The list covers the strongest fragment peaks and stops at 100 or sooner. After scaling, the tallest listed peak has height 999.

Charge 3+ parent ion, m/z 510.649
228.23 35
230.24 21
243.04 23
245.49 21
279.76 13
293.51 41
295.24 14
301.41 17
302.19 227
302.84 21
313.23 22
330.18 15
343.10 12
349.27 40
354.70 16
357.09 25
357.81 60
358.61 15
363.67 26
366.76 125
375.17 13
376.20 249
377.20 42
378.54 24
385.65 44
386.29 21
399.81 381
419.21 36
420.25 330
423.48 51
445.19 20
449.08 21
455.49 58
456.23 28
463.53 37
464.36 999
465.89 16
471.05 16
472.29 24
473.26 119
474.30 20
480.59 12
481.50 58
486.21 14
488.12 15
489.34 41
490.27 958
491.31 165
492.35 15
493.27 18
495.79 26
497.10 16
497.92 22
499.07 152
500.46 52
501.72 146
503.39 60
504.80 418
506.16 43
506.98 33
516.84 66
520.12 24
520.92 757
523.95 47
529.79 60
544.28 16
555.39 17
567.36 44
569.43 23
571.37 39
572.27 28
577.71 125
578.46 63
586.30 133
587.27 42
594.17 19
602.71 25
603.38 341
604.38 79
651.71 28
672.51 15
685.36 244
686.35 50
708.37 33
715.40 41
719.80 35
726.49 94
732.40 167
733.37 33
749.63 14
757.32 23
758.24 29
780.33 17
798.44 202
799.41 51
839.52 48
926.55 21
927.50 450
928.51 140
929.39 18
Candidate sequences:
* [TMT6plex]-VLENIELNK[TMT6plex] | 0.85
Elemental formula: C63[13C]8H122N14[15N]2O20
Observed mass: 1528.925 Da
Order not shown by the fragments: V1-E3
Labelled peaks: 376.20 (y1) | 490.27 (y2) | 603.38 (y3) | 302.19 (y3^2) | 732.40 (y4) | 366.76 (y4^2) | 571.37 (b3) | 685.36 (b4) | 798.44 (b5) | 399.81 (b5^2) | 927.50 (b6) | 464.36 (b6^2) | 520.92 (b7^2) | 577.71 (b8^2) | 473.26 (y2-NH3) | 586.30 (y3-NH3) | 504.80 (precursor-H2O^3) | 377.20 (y1+i) | 474.30 (y2-NH3+i) | 491.31 (y2+i) | 587.27 (y3-NH3+i) | 604.38 (y3+i) | 686.35 (b4+i) | 733.37 (y4+i) | 799.41 (b5+i) | 928.51 (b6+i)

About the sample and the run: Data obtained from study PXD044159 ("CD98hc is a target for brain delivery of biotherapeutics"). The biological material was derived from Homo sapiens. Digestion of the proteins employed trypsin. Instrument: Orbitrap Fusion (fragmentation by CID). Expect fragment mass errors of up to 0.5 m/z.